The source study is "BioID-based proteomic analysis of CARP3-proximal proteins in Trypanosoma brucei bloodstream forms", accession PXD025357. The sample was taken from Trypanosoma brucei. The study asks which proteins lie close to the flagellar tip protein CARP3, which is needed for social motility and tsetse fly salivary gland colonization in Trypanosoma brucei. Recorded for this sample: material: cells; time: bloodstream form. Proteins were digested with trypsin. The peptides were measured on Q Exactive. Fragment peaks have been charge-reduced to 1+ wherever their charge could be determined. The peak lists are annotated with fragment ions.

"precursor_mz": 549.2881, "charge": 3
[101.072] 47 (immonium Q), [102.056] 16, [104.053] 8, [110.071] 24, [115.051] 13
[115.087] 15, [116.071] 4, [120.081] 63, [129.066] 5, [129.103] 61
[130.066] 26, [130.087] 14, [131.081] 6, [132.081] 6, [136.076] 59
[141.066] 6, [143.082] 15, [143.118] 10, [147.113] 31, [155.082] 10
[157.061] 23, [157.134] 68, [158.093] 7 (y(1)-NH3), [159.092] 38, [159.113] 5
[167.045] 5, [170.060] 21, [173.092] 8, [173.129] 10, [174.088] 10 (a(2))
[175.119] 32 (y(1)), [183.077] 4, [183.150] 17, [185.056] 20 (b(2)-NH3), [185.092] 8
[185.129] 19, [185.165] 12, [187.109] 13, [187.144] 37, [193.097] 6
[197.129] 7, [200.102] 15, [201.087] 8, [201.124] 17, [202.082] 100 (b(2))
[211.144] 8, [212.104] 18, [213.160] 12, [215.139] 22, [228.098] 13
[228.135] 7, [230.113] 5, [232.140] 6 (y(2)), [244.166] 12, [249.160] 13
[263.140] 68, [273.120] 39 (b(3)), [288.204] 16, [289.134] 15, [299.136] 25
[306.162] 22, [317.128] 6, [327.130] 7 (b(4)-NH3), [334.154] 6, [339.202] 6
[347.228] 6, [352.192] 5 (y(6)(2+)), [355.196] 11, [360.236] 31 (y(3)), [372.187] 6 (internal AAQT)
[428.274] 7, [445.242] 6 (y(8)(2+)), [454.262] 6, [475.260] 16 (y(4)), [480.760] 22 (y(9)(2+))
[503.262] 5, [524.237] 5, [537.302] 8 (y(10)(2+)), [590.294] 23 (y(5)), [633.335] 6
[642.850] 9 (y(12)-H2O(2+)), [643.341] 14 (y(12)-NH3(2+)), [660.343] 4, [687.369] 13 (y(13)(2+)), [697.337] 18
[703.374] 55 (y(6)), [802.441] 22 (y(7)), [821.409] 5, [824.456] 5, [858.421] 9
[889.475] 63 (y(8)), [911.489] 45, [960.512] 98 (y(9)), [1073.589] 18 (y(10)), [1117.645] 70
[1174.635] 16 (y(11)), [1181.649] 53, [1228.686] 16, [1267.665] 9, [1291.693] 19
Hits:
1. SNAAQTIASVLDDKGR [high, 99%]
Elemental formula: C67H116N22O26
Calculated monoisotopic mass: 1644.8431 Da
Explained intensity: 35%
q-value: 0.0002